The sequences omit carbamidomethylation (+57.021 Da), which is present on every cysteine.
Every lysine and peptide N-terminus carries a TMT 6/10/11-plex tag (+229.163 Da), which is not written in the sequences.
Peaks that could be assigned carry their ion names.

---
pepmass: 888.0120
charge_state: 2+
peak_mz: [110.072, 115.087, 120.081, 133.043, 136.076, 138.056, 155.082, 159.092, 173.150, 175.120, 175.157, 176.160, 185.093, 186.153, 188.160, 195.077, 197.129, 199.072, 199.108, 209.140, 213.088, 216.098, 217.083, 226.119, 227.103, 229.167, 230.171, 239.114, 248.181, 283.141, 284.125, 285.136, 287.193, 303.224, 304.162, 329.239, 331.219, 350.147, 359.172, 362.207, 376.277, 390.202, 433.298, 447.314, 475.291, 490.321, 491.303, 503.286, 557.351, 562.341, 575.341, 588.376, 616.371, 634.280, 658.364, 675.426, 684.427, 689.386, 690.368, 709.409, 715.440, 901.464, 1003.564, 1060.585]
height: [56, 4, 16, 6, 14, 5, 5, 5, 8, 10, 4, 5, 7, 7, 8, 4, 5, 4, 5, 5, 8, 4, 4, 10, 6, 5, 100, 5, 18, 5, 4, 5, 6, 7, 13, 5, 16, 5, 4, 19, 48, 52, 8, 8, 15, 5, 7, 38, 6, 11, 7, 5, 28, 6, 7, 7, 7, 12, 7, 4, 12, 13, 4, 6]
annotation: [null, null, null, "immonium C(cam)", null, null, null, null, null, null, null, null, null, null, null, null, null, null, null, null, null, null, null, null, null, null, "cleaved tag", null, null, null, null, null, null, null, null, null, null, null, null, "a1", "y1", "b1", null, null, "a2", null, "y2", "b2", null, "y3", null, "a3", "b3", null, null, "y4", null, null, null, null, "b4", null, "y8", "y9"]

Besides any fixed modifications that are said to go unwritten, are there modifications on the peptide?
Reportable modification: yes; deamidation on N6 and deamidation on N12.

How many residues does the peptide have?
Residues: 13.

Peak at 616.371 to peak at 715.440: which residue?
gap=99.069; residue=valine (V); residue mass=99.068

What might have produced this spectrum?
CIIVGN[+0.9840]GGVLAN[+0.9840]K (0.99)

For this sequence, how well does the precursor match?
Error +1.7 ppm vs. calculated m/z 888.0105.

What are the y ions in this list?
y1, y2, y3, y4, y8 and y9.